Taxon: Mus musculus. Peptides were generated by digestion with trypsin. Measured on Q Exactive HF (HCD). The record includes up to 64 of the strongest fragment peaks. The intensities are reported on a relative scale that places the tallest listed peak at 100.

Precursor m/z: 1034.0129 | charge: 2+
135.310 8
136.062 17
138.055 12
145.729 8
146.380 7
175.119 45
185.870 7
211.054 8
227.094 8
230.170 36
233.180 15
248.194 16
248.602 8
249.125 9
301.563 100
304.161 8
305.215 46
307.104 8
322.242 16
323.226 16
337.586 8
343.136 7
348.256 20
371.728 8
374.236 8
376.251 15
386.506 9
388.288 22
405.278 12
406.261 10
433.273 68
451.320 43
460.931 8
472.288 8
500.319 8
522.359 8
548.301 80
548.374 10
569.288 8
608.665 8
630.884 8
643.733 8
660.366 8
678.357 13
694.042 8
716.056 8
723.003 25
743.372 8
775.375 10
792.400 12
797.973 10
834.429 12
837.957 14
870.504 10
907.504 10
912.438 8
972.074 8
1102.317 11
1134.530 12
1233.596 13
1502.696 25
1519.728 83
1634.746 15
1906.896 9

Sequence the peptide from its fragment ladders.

The precursor m/z of 1034.0129 at charge 2+ translates to a neutral mass of 2066.011 Da.

The y ladder begins at 19.018 (water plus a proton) and is read from the C-terminus:
y1 175.119: +156.101 = R
y2 304.161: +129.042 = E
y? 678.357: +374.196 = an open gap
y? 792.400: +114.043 = N
y? 1134.530: +342.130 = an open gap
y? 1233.596: +99.066 = V
y? 1519.728: +286.132 = an open gap
y? 1634.746: +115.018 = a gap consistent with D
The last y ion falls 432.27 short of MH+, which corresponds to Q with the terminal +304.21

Starting from a proton (1.007), the b series reads from the N-terminus:
b1 433.273: +432.266 = Q with the terminal +304.21
b2 548.301: +115.028 = a gap consistent with D
b? 834.429: +286.128 = an open gap

These steps get as far as (+304.21)-Q[115.028 Da][286.128 Da]V[342.130 Da]N[374.196 Da]ER, leaving the gaps open.

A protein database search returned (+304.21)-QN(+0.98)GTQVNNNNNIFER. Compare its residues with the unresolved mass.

115.028 = N(+0.98) (calculated 115.027)
286.128 = GTQ (calculated 286.128)
342.130 = NNN (calculated 342.129)
374.196 = NIF (calculated 374.195)
Its calculated mass is 2066.010 Da, and the precursor gives 2066.011.

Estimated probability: 99%
Labelled peaks: 175.12 [y1], 304.16 [y2], 305.22 [cleaved tag], 343.14 [internal NNN], 405.28 [a1], 433.27 [b1], 548.30 [b2], 678.36 [y5], 775.38 [y6-NH3], 792.40 [y6], 834.43 [b5], 1134.53 [y9], 1233.60 [y10], 1502.70 [y13-NH3], 1519.73 [y13], 1634.75 [y14]